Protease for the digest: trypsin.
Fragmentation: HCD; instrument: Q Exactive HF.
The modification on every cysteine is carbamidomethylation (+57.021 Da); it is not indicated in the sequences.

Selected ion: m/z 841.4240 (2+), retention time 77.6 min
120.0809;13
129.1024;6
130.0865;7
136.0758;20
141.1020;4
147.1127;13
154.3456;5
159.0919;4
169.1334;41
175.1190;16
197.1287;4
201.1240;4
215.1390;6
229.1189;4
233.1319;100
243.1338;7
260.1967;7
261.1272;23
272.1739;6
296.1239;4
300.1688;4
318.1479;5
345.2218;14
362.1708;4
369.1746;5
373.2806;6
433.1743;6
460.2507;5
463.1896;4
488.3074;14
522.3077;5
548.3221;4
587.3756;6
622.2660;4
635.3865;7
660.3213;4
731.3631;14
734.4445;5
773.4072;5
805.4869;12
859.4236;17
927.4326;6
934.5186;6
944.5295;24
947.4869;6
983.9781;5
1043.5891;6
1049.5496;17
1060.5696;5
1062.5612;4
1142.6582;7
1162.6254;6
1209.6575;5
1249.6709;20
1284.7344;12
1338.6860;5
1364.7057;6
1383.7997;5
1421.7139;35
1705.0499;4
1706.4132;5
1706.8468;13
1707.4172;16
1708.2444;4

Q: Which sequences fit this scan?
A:
1. M(ox)IGDSLDEAFVDLIK | high

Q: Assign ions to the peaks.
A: 120.0809 = F immonium; 129.1024 = y1-H2O; 130.0865 = y1-NH3; 147.1127 = y1; 197.1287 = b2-CH4SO; 201.1240 = internal SL; 229.1189 = internal LD; 233.1319 = a2; 260.1967 = y2; 261.1272 = b2; 318.1479 = b3; 362.1708 = internal FVD; 369.1746 = b4-CH4SO; 373.2806 = y3; 433.1743 = b4; 488.3074 = y4; 587.3756 = y5; 734.4445 = y6; 805.4869 = y7; 934.5186 = y8; 1049.5496 = y9; 1162.6254 = y10; 1249.6709 = y11; 1421.7139 = y13

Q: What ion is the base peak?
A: The ion at m/z 233.1319 is a2, corresponding to the first 2 residues (MI), charge 1+, minus CO.

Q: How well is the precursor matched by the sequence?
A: The calculated m/z equals 841.4213; accordingly, the error equals +3.2 ppm.